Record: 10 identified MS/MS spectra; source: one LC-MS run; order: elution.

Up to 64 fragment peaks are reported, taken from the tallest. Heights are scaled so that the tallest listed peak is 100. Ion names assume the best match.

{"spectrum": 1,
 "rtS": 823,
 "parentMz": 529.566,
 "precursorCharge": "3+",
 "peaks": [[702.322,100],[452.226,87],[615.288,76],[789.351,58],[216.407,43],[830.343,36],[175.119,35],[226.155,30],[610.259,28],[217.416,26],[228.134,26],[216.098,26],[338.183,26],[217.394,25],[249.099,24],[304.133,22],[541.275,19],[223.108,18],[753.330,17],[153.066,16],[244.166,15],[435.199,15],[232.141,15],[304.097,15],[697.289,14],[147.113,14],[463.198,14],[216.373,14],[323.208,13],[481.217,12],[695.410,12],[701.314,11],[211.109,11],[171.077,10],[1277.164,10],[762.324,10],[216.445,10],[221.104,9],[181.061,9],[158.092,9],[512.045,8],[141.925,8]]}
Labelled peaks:
175.119  y1
338.183  y2
452.226  y3
615.288  y4
702.322  y5
789.351  y6
216.098  b2
481.217  b4
610.259  b5
697.289  b6
158.092  y1-NH3
435.199  y3-NH3
Top hit: SQQHESTSSYNYR (high)
Bond coverage: 10 of 12
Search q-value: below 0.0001

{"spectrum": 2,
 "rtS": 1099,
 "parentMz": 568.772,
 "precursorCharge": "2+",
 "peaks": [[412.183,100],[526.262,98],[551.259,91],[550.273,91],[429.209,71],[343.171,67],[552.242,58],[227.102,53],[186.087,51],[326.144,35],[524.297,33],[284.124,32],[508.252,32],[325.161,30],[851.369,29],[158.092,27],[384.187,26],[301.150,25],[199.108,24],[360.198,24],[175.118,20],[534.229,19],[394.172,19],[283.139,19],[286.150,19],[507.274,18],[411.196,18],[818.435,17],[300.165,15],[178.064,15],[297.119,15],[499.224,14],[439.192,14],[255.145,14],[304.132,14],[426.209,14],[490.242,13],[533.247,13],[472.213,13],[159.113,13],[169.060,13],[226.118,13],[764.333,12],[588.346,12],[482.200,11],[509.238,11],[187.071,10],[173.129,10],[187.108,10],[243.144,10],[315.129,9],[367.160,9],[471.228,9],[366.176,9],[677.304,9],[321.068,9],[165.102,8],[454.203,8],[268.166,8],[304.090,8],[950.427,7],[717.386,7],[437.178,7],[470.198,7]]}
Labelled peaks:
175.118  y1
677.304  y6
764.333  y7
851.369  y8
950.427  y9
187.108  b2
158.092  y1-NH3
268.166  b3-H2O
159.113  a2
Top hit: VSVSSGGDC(+57.02)IR (fairly high)
Bond coverage: 5 of 10
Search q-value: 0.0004
From protein: Laminin subunit alpha-2 (LAMA2, F1MMT2)
Location: 2150-2160
Organism: Bos taurus

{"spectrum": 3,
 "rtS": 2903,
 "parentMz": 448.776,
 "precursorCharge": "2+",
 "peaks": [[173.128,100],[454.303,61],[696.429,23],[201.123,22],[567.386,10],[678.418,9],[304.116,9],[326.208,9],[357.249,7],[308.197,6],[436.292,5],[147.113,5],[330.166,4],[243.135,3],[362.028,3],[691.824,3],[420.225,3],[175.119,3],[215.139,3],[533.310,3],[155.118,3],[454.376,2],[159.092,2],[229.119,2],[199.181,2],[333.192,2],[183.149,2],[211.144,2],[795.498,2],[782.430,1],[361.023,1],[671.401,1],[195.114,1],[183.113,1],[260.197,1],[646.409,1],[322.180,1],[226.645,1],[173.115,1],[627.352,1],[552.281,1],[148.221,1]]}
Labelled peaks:
147.113  y1
260.197  y2
357.249  y3
454.303  y4
567.386  y5
696.429  y6
795.498  y7
201.123  b2
330.166  b3
436.292  y4-H2O
678.418  y6-H2O
183.113  b2-H2O
173.128  a2
183.149  int. LP-CO
195.114  int. PP
211.144  int. LP
215.139  int. EL-CO
229.119  int. VE
243.135  int. EL
308.197  int. LPP
Top hit: TVELPPLK (high)
Bond coverage: 7 of 7
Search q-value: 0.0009
From protein: Prostaglandin reductase 1 (PTGR1, Q3SZJ4)
Location: 26-33
Organism: Bos taurus

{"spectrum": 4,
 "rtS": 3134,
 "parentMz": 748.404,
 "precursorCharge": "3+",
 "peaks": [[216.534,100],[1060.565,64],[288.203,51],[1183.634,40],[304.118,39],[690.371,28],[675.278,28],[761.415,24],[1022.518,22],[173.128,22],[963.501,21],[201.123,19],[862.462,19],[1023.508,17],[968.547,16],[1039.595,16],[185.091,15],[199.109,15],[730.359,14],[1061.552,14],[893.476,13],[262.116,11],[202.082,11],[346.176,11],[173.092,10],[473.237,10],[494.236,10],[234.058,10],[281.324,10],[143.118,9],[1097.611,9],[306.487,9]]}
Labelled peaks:
288.203  y2
690.371  y6
761.415  y7
862.462  y8
963.501  y9
1060.565  y10
201.123  b2
968.547  b10
1039.595  b11
1183.634  b13
730.359  y16-NH3^2
173.128  a2
173.092  int. TA
185.091  int. PS
199.109  int. PT
202.082  int. GSG
Top hit: TVIRLPSGSGAGSPTTASTVDIR (fairly high)
Bond coverage: 9 of 22
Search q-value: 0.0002
From protein: AHNAK nucleoprotein (AHNAK, A0A3Q1NE82)
Location: 205-227
Organism: Bos taurus

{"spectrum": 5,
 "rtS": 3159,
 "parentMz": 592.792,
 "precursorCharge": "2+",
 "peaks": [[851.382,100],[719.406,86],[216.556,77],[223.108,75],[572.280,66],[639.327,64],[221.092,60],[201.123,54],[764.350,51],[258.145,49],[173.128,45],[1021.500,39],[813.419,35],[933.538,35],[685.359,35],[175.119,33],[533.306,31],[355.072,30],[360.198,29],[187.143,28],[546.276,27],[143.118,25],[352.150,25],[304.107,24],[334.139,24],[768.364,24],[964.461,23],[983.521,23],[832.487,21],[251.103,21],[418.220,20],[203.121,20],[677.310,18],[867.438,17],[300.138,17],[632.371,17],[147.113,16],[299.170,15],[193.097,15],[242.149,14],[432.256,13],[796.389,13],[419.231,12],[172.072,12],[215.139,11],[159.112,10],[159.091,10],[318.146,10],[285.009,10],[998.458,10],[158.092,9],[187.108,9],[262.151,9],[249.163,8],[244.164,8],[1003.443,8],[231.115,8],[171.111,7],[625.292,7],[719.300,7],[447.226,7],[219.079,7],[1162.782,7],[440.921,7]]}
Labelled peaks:
175.119  y1
639.327  y5
768.364  y6
867.438  y7
998.458  y8
187.108  b2
318.146  b3
158.092  y1-NH3
300.138  b3-H2O
625.292  b6-H2O
159.112  a2
Top hit: VSMVEPGYFR (fairly high)
Bond coverage: 5 of 9
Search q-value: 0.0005
From protein: 17-beta-hydroxysteroid dehydrogenase type 6 (HSD17B6, Q3T001)
Location: 201-210
Organism: Bos taurus
Likely interfering peptide: YGLSSMQGWR, 2+, precursor 592.78. Ions: b2 221.092, y3 418.220, y4 546.276, y6 764.350, y7 851.382, y8 964.461

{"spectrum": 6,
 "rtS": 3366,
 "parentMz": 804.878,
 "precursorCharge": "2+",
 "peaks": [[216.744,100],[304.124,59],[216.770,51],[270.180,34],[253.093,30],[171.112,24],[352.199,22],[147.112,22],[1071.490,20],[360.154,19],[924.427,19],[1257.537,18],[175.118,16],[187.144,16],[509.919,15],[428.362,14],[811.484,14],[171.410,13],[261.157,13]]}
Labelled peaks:
147.112  y1
261.157  y2
924.427  y7
1071.490  y8
1257.537  y10
352.199  b3
187.144  a2
Top hit: TLHDAFC(+57.02)VFEQNK (fairly high)
Bond coverage: 5 of 12
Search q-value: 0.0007

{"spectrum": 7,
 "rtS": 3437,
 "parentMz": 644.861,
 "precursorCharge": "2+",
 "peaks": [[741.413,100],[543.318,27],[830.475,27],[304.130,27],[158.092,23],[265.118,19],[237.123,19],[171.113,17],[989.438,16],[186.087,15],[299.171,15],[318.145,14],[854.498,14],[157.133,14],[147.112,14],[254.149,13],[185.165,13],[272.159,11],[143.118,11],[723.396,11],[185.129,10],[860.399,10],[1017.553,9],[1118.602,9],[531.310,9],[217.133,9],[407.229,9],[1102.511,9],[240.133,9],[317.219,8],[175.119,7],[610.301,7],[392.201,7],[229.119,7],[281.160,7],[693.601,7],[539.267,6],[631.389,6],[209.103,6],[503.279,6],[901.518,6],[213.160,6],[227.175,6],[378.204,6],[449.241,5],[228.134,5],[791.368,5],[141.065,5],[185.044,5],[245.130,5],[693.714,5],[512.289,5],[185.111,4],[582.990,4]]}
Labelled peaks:
147.112  y1
317.219  y3
543.318  y5
741.413  y7
854.498  y8
1017.553  y9
1118.602  y10
171.113  b2
272.159  b3
723.396  y7-H2O
254.149  b3-H2O
143.118  a2
378.204  int. TYL
449.241  int. ATYL
Top hit: VATYLPTPEGLK (high)
Bond coverage: 7 of 11
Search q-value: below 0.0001
From protein: Tenascin (TNC, F1MRZ6)
Location: 708-719
Organism: Bos taurus
Likely interfering peptide: NALESYAFNMK, 2+, precursor 644.31. Ions: b2 186.087, b3 299.171, y4 539.267, y5 610.301, y7 860.399, y8 989.438

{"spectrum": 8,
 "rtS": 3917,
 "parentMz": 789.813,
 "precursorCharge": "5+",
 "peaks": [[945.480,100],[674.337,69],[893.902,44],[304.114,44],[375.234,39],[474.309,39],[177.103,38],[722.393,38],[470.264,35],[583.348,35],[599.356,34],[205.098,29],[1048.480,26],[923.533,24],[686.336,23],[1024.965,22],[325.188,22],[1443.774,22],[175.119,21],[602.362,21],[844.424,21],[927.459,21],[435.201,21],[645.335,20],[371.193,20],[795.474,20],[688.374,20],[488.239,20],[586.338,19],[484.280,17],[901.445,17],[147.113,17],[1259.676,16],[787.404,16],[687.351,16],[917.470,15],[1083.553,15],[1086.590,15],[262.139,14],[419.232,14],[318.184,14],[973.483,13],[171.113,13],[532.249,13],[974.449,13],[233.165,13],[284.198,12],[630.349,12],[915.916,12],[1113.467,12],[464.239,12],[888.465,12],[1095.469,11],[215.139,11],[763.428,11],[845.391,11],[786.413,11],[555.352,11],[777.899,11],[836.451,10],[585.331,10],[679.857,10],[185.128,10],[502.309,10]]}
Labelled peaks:
147.113  y1
763.428  y7
1259.676  y12
630.349  y12^2
1443.774  y14
722.393  y14^2
786.413  y15^2
435.201  b3
532.249  b4
645.335  b5
844.424  b7
945.480  b8
777.899  y15-NH3^2
927.459  b8-H2O
464.239  b8-H2O^2
325.188  int. PVQ
599.356  int. PPPPPL
Top hit: RYDPLQATPPPPPLPVQYSQGAQPSPNTALGLHAHTK (fairly high)
Bond coverage: 10 of 36
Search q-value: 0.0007
From protein: Zona occludens protein 1 (TJP1, A0AAA9S4Y0)
Location: 1505-1541
Organism: Bos taurus
Likely interfering peptide: AIVDALPPPC(+57.02)ESAC(+57.02)TIPTDVDK, 3+, precursor 790.38. Ions: b2 185.128, y2 262.139, b3 284.198, b5 470.264, b6 583.348, y6 674.337, y8 888.465

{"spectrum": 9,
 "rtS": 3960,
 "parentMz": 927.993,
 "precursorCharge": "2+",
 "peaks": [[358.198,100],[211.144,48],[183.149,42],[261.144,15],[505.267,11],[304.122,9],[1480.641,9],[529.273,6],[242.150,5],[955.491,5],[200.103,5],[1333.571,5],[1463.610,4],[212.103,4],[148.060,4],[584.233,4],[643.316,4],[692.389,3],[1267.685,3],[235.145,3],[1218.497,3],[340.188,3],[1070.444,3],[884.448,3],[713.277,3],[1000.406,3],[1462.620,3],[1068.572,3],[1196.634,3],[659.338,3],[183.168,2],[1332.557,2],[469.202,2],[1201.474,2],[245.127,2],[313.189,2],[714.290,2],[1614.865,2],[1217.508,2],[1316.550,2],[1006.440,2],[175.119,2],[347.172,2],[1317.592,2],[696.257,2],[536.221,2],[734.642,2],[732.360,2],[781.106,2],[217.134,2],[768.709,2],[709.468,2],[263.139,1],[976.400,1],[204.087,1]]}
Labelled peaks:
175.119  y1
529.273  y4
643.316  y5
884.448  y7
955.491  y8
1068.572  y9
1196.634  y10
1267.685  y11
242.150  b2
313.189  b3
659.338  b6
Top hit: IQAQFAQLAQLNPQER (fairly high)
Bond coverage: 10 of 15
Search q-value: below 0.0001

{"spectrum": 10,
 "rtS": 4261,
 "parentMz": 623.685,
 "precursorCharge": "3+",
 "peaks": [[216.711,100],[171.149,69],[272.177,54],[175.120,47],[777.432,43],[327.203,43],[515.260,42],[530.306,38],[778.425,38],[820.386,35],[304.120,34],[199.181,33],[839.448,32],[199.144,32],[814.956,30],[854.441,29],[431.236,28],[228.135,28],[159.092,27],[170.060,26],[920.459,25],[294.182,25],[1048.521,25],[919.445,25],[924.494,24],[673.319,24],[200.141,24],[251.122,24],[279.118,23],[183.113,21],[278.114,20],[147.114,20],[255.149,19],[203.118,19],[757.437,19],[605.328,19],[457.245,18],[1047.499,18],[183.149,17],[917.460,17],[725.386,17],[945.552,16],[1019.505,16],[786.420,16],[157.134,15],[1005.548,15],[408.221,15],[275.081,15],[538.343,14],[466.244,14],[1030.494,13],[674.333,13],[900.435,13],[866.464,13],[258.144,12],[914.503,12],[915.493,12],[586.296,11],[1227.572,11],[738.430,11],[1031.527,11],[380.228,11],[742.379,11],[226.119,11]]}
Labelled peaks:
147.114  y1
294.182  y2
408.221  y3
777.432  y7
924.494  y8
538.343  b5
945.552  b10
157.134  a2
Top hit: ALKPQPGPGVFGALQNFK (fairly high)
Bond coverage: 6 of 17
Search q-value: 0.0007
From protein: GRC5 (PHF2, A0AAA9SP28)
Location: 674-691
Organism: Bos taurus
Likely interfering peptide: HTYLPLEVC(+57.02)NIVAGQR, 3+, precursor 623.99. Ions: y1 175.120, y4 431.236, b4 515.260, y5 530.306, y7 757.437, b7 854.441, y8 917.460

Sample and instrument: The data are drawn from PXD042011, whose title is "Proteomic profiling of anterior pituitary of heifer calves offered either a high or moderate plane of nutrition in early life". Source species: Bos taurus. Conditions of this sample: material: anterior pituitary; time: 21 weeks of age. Proteins were proteolysed with trypsin. The peptide ions were fragmented by HCD; the mass spectrometer was Q Exactive HF.